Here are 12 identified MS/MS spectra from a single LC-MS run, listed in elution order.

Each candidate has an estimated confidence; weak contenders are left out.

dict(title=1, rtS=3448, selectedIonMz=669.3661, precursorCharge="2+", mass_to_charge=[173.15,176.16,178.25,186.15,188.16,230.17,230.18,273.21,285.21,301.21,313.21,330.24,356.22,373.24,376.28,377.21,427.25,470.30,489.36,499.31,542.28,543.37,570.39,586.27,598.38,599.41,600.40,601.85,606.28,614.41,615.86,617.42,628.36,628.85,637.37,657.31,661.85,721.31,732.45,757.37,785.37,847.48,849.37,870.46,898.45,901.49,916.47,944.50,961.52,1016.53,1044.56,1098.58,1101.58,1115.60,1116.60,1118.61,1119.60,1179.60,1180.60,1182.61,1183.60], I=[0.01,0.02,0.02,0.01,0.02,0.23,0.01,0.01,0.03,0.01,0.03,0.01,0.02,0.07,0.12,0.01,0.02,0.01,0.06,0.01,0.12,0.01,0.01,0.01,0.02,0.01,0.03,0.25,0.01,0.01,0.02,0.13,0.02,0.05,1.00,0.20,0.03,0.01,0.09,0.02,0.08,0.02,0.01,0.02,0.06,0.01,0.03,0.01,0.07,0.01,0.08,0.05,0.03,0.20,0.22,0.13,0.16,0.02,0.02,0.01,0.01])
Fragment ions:
376.28,y1 +K[TMT6plex]
489.36,y2 +L
617.42,y3 +Q
732.45,y4 +D
847.48,y5 +D
961.52,y6 +N
377.21,b1 +[TMT6plex]-M[Oxidation]
606.28,b3 +ND
721.31,b4 +D
849.37,b5 +Q
599.41,y3-H2O
600.40,y3-NH3
944.50,y6-NH3
427.25,b2-CH4SO
542.28,b3-CH4SO
657.31,b4-CH4SO
785.37,b5-CH4SO
898.45,b6-CH4SO
637.37,precursor-CH4SO^2+
230.17,cleaved tag
Match: [TMT6plex]-M[Oxidation]NDDQLK[TMT6plex]
Est. probability: 0.90
Alternatives: none in contention
Monoisotopic mass: 1336.7062 Da
Protein: RNA polymerase sigma factor SigA (sigA, B8FTY1)

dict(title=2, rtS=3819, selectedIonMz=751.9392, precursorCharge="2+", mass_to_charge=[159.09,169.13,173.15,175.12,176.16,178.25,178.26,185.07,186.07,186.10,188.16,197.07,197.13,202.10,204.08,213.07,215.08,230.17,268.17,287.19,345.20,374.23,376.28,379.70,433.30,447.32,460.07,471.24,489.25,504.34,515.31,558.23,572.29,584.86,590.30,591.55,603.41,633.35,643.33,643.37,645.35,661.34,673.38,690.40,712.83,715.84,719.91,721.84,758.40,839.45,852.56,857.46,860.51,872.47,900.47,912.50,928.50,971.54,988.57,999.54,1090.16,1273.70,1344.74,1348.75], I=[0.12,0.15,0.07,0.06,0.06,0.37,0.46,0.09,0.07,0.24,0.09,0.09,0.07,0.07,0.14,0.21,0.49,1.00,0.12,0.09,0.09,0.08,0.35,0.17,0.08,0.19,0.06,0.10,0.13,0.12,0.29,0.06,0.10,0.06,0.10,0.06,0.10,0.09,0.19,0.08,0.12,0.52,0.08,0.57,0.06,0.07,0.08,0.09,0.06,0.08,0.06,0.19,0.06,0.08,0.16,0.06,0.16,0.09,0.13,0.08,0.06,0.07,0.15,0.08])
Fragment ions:
376.28,y1 +K[TMT6plex]
504.34,y2 +Q
603.41,y3 +V
860.51,y5 +QE
988.57,y6 +Q
287.19,b1 +[TMT6plex]-G
515.31,b3 +ID
643.37,b4 +Q
900.47,b6 +QE
999.54,b7 +V
971.54,y6-NH3
872.47,a6
230.17,cleaved tag
Match: [TMT6plex]-GIDQQEVQK[TMT6plex]
Est. probability: 0.99
Alternatives: none in contention
Monoisotopic mass: 1501.8506 Da
Protein: Transcriptional regulator, MarR family (Dhaf_1651, B8FPH2)

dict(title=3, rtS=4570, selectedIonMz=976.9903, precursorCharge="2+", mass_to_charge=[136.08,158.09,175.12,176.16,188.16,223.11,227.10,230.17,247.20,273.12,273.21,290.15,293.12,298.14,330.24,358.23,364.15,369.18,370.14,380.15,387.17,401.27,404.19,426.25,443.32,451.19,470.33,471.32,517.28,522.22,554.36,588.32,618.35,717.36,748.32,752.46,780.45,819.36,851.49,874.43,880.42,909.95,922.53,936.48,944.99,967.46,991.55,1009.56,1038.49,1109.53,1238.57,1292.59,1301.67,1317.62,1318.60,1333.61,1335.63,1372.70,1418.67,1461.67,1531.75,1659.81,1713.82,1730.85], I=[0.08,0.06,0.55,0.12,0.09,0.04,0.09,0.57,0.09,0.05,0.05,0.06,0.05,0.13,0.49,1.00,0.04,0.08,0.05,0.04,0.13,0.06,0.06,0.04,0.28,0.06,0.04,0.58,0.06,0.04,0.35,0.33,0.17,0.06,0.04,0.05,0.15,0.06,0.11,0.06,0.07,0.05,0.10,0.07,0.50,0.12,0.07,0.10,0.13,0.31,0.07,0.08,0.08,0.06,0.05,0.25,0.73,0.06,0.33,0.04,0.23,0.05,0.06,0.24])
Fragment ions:
175.12,y1 +R
290.15,y2 +D
404.19,y3 +N
517.28,y4 +I
588.32,y5 +A
717.36,y6 +E
880.42,y7 +Y
967.46,y8 +S
1038.49,y9 +A
1109.53,y10 +A
1238.57,y11 +E
1335.63,y12 +P
358.23,b1 +[TMT6plex]-Q
471.32,b2 +L
618.35,b3 +M[Oxidation]
158.09,y1-NH3
273.12,y2-NH3
387.17,y3-NH3
1317.62,y12-H2O
1318.60,y12-NH3
1418.67,y13-CH4SO
1531.75,y14-CH4SO
554.36,b3-CH4SO
780.45,b5-CH4SO
851.49,b6-CH4SO
922.53,b7-CH4SO
1009.56,b8-CH4SO
1301.67,b10-CH4SO
1372.70,b11-CH4SO
330.24,a1
443.32,a2
944.99,precursor-CH4SO^2+
227.10,int(PE)
293.12,int(YE)
298.14,int(PEA)
364.15,int(YEA)
369.18,int(PEAA)
380.15,int(SYE)
451.19,int(ASYE)
136.08,imm(Y)
230.17,cleaved tag
Match: [TMT6plex]-QLM[Oxidation]PEAASYEAINDR
Est. probability: 0.99
Alternatives: none in contention
Monoisotopic mass: 1951.9512 Da
Protein: FMN-binding domain protein (Dhaf_0717, B8FVZ5)

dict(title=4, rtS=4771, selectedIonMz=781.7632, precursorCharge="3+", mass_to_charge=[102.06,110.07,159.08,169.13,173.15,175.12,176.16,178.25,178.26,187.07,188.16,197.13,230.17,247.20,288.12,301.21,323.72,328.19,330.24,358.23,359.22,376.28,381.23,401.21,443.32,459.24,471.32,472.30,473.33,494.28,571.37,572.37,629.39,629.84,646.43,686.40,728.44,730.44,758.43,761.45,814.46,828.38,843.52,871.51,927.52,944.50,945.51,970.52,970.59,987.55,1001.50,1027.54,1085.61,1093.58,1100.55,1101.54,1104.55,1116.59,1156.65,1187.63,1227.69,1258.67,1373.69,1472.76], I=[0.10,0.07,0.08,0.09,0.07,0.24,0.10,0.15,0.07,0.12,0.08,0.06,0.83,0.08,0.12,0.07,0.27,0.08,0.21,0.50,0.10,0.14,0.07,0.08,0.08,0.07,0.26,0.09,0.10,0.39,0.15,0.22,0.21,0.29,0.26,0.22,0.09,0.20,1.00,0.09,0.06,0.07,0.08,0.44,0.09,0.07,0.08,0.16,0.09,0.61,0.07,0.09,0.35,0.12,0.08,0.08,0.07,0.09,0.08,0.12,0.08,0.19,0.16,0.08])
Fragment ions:
175.12,y1 +R
646.43,y3 +K[TMT6plex]N
323.72,y3^2+
761.45,y4 +D
381.23,y4^2+
987.55,y6 +PE
494.28,y6^2+
1116.59,y7 +E
1187.63,y8 +A
1258.67,y9 +A
629.84,y9^2+
1373.69,y10 +D
1472.76,y11 +V
358.23,b1 +[TMT6plex]-Q
471.32,b2 +L
572.37,b3 +T
629.39,b4 +G
758.43,b5 +E
871.51,b6 +I
970.59,b7 +V
1085.61,b8 +D
1156.65,b9 +A
1227.69,b10 +A
970.52,y6-NH3
330.24,a1
443.32,a2
730.44,a5
843.52,a6
159.08,int(TG)
187.07,int(GE)
288.12,int(TGE)
328.19,int(IVD)
401.21,int(LTGE)
102.06,imm(E)
230.17,cleaved tag
Match: [TMT6plex]-QLTGEIVDAAEPEDK[TMT6plex]NR
Est. probability: 0.99
Alternatives: none in contention
Monoisotopic mass: 2342.2483 Da
Protein: Band 7 protein (Dhaf_3314, B8G2I2)

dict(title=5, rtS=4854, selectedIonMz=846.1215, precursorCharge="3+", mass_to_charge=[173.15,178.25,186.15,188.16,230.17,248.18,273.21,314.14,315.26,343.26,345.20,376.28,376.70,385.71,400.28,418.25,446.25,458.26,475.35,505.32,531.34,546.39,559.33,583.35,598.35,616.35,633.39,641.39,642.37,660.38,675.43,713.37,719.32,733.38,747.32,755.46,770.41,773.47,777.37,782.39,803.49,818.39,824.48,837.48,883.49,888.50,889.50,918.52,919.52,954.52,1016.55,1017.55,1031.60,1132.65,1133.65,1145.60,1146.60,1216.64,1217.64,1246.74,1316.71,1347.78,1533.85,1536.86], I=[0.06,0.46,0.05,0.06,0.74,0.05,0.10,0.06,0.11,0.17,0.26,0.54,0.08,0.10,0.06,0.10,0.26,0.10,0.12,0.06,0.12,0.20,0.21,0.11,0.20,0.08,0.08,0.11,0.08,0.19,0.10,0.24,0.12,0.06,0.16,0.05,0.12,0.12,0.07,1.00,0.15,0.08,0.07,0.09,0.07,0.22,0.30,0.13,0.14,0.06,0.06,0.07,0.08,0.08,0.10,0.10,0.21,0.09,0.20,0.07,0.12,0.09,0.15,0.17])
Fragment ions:
376.28,y1 +K[TMT6plex]
505.32,y2 +E
633.39,y3 +Q
458.26,b2 +[TMT6plex]-NN
770.41,b5 +PNT
883.49,b6 +L
954.52,b7 +A
616.35,y3-NH3
230.17,cleaved tag
Match: [TMT6plex]-NNPNTLAATSPDTLTYQEK[TMT6plex]
Est. probability: 0.90
Alternatives: none in contention
Monoisotopic mass: 2535.3222 Da
Protein: Putative cell wall binding repeat 2-containing protein (Dhaf_4506, B8FWK9)

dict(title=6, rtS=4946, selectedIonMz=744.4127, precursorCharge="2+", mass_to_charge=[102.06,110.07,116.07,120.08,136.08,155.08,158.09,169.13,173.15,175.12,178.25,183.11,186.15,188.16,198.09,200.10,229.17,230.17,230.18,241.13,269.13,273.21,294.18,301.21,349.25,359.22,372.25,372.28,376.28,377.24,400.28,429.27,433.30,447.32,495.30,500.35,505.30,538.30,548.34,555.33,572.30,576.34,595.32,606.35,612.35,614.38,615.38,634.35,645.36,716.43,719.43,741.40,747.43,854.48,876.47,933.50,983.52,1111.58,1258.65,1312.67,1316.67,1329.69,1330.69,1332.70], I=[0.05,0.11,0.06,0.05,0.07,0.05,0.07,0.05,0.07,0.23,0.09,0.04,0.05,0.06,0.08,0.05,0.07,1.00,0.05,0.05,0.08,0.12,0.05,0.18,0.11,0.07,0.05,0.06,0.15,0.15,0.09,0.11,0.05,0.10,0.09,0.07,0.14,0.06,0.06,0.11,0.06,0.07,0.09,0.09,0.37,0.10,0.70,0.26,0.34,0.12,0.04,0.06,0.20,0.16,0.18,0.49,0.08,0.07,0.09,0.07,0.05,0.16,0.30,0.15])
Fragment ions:
175.12,y1 +R
555.33,y5
612.35,y6 +G
741.40,y7 +E
854.48,y8 +L
983.52,y9 +E
1111.58,y10 +Q
377.24,b1 +[TMT6plex]-F
505.30,b2 +Q
634.35,b3 +E
747.43,b4 +L
876.47,b5 +E
933.50,b6 +G
158.09,y1-NH3
538.30,y5-NH3
595.32,y6-NH3
349.25,a1
606.35,a3
294.18,int(PPV)
102.06,imm(E)
120.08,imm(F)
230.17,cleaved tag
Match: [TMT6plex]-FQELEGPPVSR
Est. probability: 0.99
Alternatives: none in contention
Monoisotopic mass: 1486.7983 Da
Protein: Metal dependent phosphohydrolase (Dhaf_1260, B8G1A2)

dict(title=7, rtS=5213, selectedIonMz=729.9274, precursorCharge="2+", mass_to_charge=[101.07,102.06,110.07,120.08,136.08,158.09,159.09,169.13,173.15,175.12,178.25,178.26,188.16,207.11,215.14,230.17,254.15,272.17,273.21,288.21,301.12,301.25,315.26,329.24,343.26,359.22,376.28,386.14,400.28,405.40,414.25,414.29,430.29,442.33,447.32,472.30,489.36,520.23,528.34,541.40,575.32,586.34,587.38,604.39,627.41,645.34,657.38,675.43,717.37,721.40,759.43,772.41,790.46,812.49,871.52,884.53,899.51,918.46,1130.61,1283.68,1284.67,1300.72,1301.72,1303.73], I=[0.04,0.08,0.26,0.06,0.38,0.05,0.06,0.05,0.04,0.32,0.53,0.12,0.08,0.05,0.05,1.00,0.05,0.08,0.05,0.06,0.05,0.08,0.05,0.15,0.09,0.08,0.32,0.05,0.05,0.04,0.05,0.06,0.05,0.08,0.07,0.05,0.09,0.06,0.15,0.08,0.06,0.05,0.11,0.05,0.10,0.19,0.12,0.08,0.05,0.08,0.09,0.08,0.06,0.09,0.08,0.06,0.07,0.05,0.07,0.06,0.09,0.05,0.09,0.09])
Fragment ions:
175.12,y1 +R
288.21,y2 +I
575.32,y5 +EAS
918.46,y8 +VED
1130.61,y10 +LV
329.24,b1 +[TMT6plex]-V
442.33,b2 +L
541.40,b3 +V
884.53,b6 +VED
158.09,y1-NH3
301.25,a1
102.06,imm(E)
230.17,cleaved tag
Match: [TMT6plex]-VLVVEDEASIR
Est. probability: 0.99
Alternatives: none in contention
Monoisotopic mass: 1457.8292 Da
Protein: Stage 0 sporulation protein A homolog (Dhaf_2193, B8FSL6)

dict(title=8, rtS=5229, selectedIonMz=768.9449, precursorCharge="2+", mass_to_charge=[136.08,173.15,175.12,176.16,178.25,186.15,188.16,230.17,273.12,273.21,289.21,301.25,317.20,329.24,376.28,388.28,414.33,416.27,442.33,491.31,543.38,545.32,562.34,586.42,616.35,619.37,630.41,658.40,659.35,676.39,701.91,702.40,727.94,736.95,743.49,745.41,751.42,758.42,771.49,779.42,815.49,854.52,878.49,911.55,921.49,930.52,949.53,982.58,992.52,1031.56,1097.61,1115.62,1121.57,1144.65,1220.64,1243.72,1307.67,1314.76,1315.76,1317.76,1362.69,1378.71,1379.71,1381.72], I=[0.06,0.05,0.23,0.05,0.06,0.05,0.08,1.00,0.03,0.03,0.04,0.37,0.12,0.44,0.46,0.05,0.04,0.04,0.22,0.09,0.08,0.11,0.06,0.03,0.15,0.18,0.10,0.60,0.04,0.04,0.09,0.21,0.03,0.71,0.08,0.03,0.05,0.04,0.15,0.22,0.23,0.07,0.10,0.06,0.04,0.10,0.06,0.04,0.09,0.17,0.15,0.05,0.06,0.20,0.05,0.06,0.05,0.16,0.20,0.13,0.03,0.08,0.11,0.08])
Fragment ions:
376.28,y1 +K[TMT6plex]
491.31,y2 +D
562.34,y3 +A
619.37,y4 +G
329.24,b1 +[TMT6plex]-V
442.33,b2 +L
543.38,b3 +T
658.40,b4 +D
771.49,b5 +L
545.32,y3-NH3
702.40,y5-CH4SO
815.49,y6-CH4SO
930.52,y7-CH4SO
1031.56,y8-CH4SO
1144.65,y9-CH4SO
854.52,b6-CH4SO
911.55,b7-CH4SO
982.58,b8-CH4SO
1097.61,b9-CH4SO
301.25,a1
414.33,a2
630.41,a4
743.49,a5
736.95,precursor-CH4SO^2+
230.17,cleaved tag
Match: [TMT6plex]-VLTDLM[Oxidation]GADK[TMT6plex]
Est. probability: 0.99
Alternatives: none in contention
Monoisotopic mass: 1535.8635 Da
Protein: 3-dehydroquinate synthase (aroB, B8FQ90)
Likely interfering peptide: [TMT6plex]-SVEAYVAANIDR, 2+, precursor 768.92. Ions: y1 175.12, b2 416.27, b4 616.35, y6 659.35, y7 758.42, b5 779.42, b6 878.49, y8 921.49, b7 949.53, y9 992.52, y10 1121.57, y11 1220.64

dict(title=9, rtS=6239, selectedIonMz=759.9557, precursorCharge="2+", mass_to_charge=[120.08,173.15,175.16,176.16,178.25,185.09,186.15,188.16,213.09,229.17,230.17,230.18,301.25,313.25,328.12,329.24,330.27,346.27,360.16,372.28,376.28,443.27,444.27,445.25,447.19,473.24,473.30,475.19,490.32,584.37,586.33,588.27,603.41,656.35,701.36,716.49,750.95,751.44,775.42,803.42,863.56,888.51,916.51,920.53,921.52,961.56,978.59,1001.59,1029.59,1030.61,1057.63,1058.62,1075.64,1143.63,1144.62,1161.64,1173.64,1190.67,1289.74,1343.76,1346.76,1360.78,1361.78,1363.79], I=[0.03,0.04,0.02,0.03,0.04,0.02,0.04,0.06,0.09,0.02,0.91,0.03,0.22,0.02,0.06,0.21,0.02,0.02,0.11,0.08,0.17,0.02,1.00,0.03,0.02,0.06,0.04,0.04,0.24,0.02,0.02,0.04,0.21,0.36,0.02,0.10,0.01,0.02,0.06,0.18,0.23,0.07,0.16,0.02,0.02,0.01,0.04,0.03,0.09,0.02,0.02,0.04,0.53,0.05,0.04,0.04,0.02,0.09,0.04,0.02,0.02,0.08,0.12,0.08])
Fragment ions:
376.28,y1 +K[TMT6plex]
490.32,y2 +N
603.41,y3 +L
716.49,y4 +L
863.56,y5 +F
978.59,y6 +D
1075.64,y7 +P
1190.67,y8 +D
329.24,b1 +[TMT6plex]-V
444.27,b2 +D
656.35,b4 +PD
803.42,b5 +F
916.51,b6 +L
1029.59,b7 +L
1143.63,b8 +N
473.30,y2-NH3
961.56,y6-NH3
1057.63,y7-H2O
1058.62,y7-NH3
1173.64,y8-NH3
301.25,a1
775.42,a5
888.51,a6
1001.59,a7
750.95,precursor-H2O^2+
751.44,precursor-NH3^2+
185.09,int(DP-CO)
213.09,int(DP)
328.12,int(DPD)
360.16,int(PDF)
473.24,int(PDFL)
475.19,int(DPDF)
586.33,int(PDFLL)
120.08,imm(F)
230.17,cleaved tag
Match: [TMT6plex]-VDPDFLLNK[TMT6plex]
Est. probability: 0.99
Alternatives: none in contention
Monoisotopic mass: 1517.8859 Da
Protein: Putative ATP-dependent helicase (Dhaf_4009, B8FT03)

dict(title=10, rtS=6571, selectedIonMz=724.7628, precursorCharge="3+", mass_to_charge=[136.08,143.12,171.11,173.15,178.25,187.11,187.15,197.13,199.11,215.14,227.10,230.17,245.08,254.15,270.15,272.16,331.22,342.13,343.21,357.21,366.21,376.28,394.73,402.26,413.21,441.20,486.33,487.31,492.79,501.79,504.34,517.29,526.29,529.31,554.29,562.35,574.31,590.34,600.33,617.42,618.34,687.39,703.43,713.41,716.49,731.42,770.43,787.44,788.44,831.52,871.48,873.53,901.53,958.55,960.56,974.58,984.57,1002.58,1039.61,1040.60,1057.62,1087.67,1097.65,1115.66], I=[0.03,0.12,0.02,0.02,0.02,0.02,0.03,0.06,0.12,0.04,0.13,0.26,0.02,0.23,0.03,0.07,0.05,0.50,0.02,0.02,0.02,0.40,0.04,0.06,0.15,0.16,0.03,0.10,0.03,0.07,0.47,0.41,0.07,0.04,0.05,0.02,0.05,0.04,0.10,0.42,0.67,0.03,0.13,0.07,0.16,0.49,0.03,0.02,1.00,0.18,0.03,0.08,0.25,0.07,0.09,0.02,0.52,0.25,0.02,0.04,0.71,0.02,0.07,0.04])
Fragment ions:
376.28,y1 +K[TMT6plex]
504.34,y2 +Q
617.42,y3 +L
716.49,y4 +V
831.52,y5 +D
960.56,y6 +E
1057.62,y7 +P
529.31,y7^2+
331.22,b1 +[TMT6plex]-T
402.26,b2 +A
517.29,b3 +D
618.34,b4 +T
731.42,b5 +I
788.44,b6 +G
901.53,b7 +I
1002.58,b8 +T
1115.66,b9 +I
486.33,y2-H2O
487.31,y2-NH3
1039.61,y7-H2O
1040.60,y7-NH3
600.33,b4-H2O
713.41,b5-H2O
770.43,b6-H2O
984.57,b8-H2O
1097.65,b9-H2O
590.34,a4
703.43,a5
873.53,a7
974.58,a8
1087.67,a9
143.12,int(IG-CO)
171.11,int(IG)
187.15,int(TI-CO)
197.13,int(TI-H2O)
199.11,int(PE-CO)
215.14,int(TI)
227.10,int(PE)
245.08,int(ED)
254.15,int(TIG-H2O)
272.16,int(TIG)
342.13,int(PED)
441.20,int(PEDV)
554.29,int(PEDVL)
230.17,cleaved tag
Match: [TMT6plex]-TADTIGITIPEDVLQK[TMT6plex]
Est. probability: 0.99
Alternatives: none in contention
Monoisotopic mass: 2171.2455 Da
Protein: ABC transporter substrate-binding protein (Dhaf_4553, B8FWQ6)

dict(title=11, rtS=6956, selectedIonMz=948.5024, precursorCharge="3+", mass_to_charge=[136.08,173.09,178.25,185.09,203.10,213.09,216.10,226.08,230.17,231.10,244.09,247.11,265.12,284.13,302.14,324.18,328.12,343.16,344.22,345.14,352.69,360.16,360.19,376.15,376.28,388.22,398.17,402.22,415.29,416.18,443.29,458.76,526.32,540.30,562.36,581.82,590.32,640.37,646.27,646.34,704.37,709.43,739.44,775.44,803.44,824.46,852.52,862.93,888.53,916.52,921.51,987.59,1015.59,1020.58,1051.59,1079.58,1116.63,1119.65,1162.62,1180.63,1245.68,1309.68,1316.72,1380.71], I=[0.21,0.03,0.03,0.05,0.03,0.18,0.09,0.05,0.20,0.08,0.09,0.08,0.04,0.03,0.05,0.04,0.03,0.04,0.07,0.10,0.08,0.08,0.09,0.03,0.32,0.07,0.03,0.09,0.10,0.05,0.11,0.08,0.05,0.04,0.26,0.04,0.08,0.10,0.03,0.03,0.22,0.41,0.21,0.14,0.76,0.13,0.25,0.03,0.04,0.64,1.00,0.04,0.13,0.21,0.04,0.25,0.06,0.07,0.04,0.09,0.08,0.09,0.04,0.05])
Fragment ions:
376.28,y1 +K[TMT6plex]
562.36,y2 +W
709.43,y3 +F
824.46,y4 +D
921.51,y5 +P
1020.58,y6 +V
1119.65,y7 +V
344.22,b1 +[TMT6plex]-N
443.29,b2 +V
590.32,b3 +M[Oxidation]
704.37,b5 +GG
803.44,b6 +V
916.52,b7 +L
1079.58,b8 +Y
1180.63,b9 +T
1309.68,b10 +E
1380.71,b11 +A
526.32,b3-CH4SO
640.37,b5-CH4SO
739.44,b6-CH4SO
852.52,b7-CH4SO
1015.59,b8-CH4SO
1116.63,b9-CH4SO
1162.62,b9-H2O
1245.68,b10-CH4SO
1316.72,b11-CH4SO
415.29,a2
775.44,a6
888.53,a7
1051.59,a8
173.09,int(AT)
185.09,int(PD-CO)
203.10,int(TE-CO)
213.09,int(PD)
216.10,int(TN)
226.08,int(NE-H2O)
231.10,int(TE)
244.09,int(NE)
247.11,int(YT-H2O)
265.12,int(YT)
284.13,int(TEA-H2O)
302.14,int(TEA)
343.16,int(NEV)
345.14,int(TNE)
360.16,int(PDF)
416.18,int(EATN)
136.08,imm(Y)
230.17,cleaved tag
Match: [TMT6plex]-NVM[Oxidation]GGVLYTEATNEVVPDFWK[TMT6plex]
Est. probability: 0.99
Alternatives: none in contention
Monoisotopic mass: 2842.4617 Da
Protein: Electron-transferring-flavoprotein dehydrogenase (Dhaf_2774, B8FX79)

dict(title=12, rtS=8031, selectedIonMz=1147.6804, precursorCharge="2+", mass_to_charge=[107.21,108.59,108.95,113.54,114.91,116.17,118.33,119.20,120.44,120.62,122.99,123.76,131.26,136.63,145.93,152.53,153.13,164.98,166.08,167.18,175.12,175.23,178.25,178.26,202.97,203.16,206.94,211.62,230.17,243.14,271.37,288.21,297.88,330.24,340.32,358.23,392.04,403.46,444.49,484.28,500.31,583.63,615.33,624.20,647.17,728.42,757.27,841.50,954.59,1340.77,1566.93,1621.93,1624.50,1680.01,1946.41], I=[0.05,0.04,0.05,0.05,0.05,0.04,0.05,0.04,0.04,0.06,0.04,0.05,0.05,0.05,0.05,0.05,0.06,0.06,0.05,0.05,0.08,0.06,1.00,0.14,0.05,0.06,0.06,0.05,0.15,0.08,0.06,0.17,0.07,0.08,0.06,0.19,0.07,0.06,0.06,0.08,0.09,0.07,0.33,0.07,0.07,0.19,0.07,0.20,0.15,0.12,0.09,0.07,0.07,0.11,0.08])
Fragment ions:
175.12,y1 +R
288.21,y2 +I
1340.77,y12
1566.93,y14 +LI
1680.01,y15 +L
358.23,b1 +[TMT6plex]-Q
500.31,b3 +AA
615.33,b4 +D
728.42,b5 +L
841.50,b6 +L
954.59,b7 +I
330.24,a1
484.28,int(EILQ)
230.17,cleaved tag
Match: [TMT6plex]-QAADLLIAQGALEILQEIR
Est. probability: 0.90
Alternatives: none in contention
Monoisotopic mass: 2293.3208 Da
Protein: Porphobilinogen deaminase (hemC, B8G2M2)

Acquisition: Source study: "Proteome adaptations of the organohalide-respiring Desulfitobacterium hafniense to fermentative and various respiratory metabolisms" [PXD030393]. Biological source: Desulfitobacterium hafniense DCB-2. The sample: strain: DCB-2; material: cells; extract: OFF-Gel peptide fraction; fraction: 01. Digestion was done with trypsin. Spectra from Orbitrap Fusion Lumos, fragmentation method HCD.